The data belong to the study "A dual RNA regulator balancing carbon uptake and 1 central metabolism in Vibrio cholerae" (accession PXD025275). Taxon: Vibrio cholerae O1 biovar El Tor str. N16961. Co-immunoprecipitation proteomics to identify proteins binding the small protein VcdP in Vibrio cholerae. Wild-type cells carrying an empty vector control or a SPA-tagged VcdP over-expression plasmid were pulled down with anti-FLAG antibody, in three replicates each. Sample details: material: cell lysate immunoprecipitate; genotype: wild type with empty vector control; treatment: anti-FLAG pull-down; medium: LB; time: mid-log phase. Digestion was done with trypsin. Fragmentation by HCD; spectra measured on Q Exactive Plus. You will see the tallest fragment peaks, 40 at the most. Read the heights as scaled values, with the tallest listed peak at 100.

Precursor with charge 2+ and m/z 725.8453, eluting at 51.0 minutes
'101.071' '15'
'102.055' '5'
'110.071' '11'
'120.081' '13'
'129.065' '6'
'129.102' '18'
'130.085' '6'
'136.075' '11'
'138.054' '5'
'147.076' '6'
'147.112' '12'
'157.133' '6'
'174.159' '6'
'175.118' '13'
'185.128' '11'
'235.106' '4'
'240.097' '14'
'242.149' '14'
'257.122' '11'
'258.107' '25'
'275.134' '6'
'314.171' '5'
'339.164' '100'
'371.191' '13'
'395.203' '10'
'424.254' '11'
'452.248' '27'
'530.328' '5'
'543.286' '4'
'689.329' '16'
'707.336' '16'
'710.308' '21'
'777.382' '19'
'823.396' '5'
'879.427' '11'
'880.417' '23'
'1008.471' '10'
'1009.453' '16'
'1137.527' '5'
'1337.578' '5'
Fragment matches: Q immonium (101.071), E immonium (102.055), Y immonium (136.075), a(2) (157.133), y(1) (175.118), b(2) (185.128), int. GIA (242.149), b(3) (314.171), int. EGIA (371.191), y(3) (395.203), y(6) (710.308), y(7) (823.396), y(8) (880.417), y(9) (1009.453), y(10) (1137.527), y(12) (1337.578)
What it could be:
#1 IAEQEGIAEN[+0.9840]GYR 95%
Precursor mass error: +1.7 ppm; Matched intensity: 33%; Bonds covered: 9 of 12; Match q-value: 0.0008; Taxon: Vibrio cholerae; Measured neutral mass: 1449.676 Da